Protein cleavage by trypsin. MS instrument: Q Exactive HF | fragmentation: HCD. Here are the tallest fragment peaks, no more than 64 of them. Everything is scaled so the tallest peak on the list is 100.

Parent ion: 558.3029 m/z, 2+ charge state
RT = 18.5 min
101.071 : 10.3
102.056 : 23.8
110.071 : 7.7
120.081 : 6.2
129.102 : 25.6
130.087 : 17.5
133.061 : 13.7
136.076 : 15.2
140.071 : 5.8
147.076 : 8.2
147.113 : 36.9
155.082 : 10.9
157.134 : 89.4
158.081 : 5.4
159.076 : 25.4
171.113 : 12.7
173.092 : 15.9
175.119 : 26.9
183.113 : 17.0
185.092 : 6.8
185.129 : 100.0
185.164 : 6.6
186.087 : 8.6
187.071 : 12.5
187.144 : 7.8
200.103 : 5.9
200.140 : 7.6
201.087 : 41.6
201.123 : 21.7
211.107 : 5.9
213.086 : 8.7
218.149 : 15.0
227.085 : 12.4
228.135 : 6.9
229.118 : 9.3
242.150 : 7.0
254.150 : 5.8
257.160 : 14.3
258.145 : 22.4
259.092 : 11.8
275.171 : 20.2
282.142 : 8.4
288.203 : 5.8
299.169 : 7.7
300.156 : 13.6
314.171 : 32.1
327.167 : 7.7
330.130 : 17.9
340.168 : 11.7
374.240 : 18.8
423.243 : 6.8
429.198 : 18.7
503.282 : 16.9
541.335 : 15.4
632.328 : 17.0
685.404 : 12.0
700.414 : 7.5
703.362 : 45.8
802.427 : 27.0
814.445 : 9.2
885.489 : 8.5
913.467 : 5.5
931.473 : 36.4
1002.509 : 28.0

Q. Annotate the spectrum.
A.
101.071  imm(Q)
102.056  imm(E)
129.102  y1-H2O
130.087  y1-NH3
147.113  y1
157.134  a2
171.113  int VA
173.092  int AE-CO
185.129  b2
200.140  int VQ-CO
201.087  int AE
201.123  int EV-CO
211.107  int EV-H2O
228.135  int VQ
229.118  int EV
257.160  y2-H2O
258.145  y2-NH3
259.092  int EE
275.171  y2
282.142  int AEV-H2O
300.156  int AEV
314.171  b3
330.130  int AEE
374.240  y3
429.198  int EVAE
503.282  y4
632.328  y5
703.362  y6
802.427  y7
913.467  y8-H2O
931.473  y8
1002.509  y9

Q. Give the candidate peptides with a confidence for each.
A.
#1 IAEVAEEVQK (very high)

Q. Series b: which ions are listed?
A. b2 and b3.

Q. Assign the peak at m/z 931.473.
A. m/z 931.473 corresponds to y8, i.e. the last 8 residues (EVAEEVQK), charge 1+.

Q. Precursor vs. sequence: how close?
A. Calculated m/z 558.3008 implies an error of +3.8 ppm.

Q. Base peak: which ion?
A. The identity of the m/z 185.129 peak is b2: the first 2 residues (IA), charge 1+.